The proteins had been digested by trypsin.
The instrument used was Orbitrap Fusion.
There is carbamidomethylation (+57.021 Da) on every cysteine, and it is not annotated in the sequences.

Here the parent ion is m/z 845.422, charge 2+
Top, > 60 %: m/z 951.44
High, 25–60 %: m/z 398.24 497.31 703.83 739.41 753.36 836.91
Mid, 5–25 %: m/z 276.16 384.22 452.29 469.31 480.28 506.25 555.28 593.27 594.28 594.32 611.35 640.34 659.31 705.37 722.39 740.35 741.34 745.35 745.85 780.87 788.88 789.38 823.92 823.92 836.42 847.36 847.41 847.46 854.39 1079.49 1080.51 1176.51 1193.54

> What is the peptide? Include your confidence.
LAVNVNQPNFSTEEK
P(correct): 99%
Alternatives: none found

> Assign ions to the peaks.
276.16: y_2 | 398.24: b_4 | 469.31: a_5 | 480.28: b_5-NH3 | 497.31: b_5 | 506.25: y_4 | 593.27: y_5 | 594.32: b_6-NH3 | 611.35: b_6 | 703.83: y_12++ | 722.39: b_7-NH3 | 739.41: b_7 | 740.35: y_6 | 753.36: y_13++ | 788.88: y_14++ | 789.38: y_14++ iso1 | 836.42: parent-H2O++ | 836.91: parent-NH3++ | 854.39: y_7 | 951.44: y_8 | 1079.49: y_9 | 1176.51: y_10-NH3 | 1193.54: y_10

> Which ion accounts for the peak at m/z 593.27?
The identity of the m/z 593.27 peak is y_5: the last 5 residues (STEEK), charge 1+.

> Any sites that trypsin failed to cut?
None.

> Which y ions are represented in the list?
y2, y4, y5, y6, y7, y8, y9, y10, y12, y13 and y14.

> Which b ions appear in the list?
b4, b5, b6 and b7.